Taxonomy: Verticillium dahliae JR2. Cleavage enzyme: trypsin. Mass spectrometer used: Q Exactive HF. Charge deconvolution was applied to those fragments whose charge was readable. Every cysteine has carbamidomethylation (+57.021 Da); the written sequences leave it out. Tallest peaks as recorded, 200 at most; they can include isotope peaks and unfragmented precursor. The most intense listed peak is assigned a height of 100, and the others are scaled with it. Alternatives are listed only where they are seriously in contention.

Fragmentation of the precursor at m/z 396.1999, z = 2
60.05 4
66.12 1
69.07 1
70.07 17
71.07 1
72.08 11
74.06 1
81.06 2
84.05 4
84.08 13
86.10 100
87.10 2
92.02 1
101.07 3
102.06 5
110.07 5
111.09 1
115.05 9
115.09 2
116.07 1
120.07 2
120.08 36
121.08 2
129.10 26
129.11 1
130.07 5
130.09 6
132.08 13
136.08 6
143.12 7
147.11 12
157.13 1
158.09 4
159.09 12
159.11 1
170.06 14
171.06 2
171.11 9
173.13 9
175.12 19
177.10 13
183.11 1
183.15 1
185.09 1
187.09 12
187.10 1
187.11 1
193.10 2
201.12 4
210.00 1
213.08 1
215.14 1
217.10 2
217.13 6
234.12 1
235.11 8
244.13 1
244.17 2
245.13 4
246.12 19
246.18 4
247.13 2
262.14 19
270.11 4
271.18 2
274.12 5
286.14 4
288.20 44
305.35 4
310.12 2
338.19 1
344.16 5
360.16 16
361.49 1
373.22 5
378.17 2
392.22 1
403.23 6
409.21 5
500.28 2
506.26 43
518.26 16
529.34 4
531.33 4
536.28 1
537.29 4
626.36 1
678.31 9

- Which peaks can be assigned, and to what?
  147.11 [y1 +K], 262.14 [y2 +D], 409.21 [y3 +F], 506.26 [y4 +P], 678.31 [y6 +GD], 171.11 [b2 +LG], 286.14 [b3 +D], 129.10 [y1-H2O], 130.09 [y1-NH3], 244.13 [y2-H2O], 143.12 [a2], 185.09 [int. DP-CO], 213.08 [int. DP], 217.13 [int. PF-CO], 245.13 [int. PF], 270.11 [int. GDP], 360.16 [int. DPF], 70.07 [Imm-P], 84.08 [Imm-K-NH3], 86.10 [Imm-L/I], 120.08 [Imm-F], 71.07 [Imm-P iso1], 87.10 [Imm-L/I iso1], 121.08 [Imm-F iso1]

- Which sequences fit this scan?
  1. LGDPFDK	confident, 99%

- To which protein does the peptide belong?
  aldehyde dehydrogenase (NAD(+)) (BJF96_g5385, A0AA45ALE7), residues 296 to 302 (not unique: other genes encoding it, 1).

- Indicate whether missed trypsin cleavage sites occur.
  No, none.

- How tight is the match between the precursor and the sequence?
  -1.1 ppm, based on a calculated m/z of 396.2003.